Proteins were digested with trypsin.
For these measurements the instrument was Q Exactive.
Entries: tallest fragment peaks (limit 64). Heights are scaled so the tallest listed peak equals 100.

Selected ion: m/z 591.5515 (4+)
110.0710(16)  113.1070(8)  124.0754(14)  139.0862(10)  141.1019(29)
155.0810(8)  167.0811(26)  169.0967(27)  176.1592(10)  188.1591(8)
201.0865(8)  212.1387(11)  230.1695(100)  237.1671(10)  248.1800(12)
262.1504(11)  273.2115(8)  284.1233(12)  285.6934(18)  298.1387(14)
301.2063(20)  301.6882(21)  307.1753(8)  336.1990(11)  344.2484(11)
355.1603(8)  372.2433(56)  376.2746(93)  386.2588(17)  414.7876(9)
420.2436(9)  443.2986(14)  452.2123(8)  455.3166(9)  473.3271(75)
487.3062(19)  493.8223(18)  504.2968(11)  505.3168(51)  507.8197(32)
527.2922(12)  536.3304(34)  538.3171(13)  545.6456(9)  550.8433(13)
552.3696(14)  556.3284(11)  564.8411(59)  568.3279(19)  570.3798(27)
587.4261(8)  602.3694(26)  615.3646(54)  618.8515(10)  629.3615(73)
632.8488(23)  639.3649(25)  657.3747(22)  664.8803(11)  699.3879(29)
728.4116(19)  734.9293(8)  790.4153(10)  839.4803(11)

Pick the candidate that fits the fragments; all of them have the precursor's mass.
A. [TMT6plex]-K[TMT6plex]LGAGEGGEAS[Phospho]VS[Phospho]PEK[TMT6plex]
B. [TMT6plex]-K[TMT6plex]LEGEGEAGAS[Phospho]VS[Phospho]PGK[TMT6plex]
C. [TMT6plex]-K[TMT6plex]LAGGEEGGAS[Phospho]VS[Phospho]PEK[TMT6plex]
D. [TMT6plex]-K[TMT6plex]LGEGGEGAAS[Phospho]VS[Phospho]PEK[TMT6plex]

A = [TMT6plex]-K[TMT6plex]LGAGEGGEAS[Phospho]VS[Phospho]PEK[TMT6plex].

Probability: 99%
Ion assignments:
cleaved tag	230.1695
y3++	301.6882
y4-H3PO4++	336.1990
y1	376.2746
b4++	414.7876
b5++	443.2986
y2-H2O	487.3062
y2	505.3168
b6++	507.8197
b7++	536.3304
b8-NH3++	556.3284
b8++	564.8411
b1	587.4261
y3	602.3694
b9++	629.3615
b10++	664.8803
b11-H3PO4++	699.3879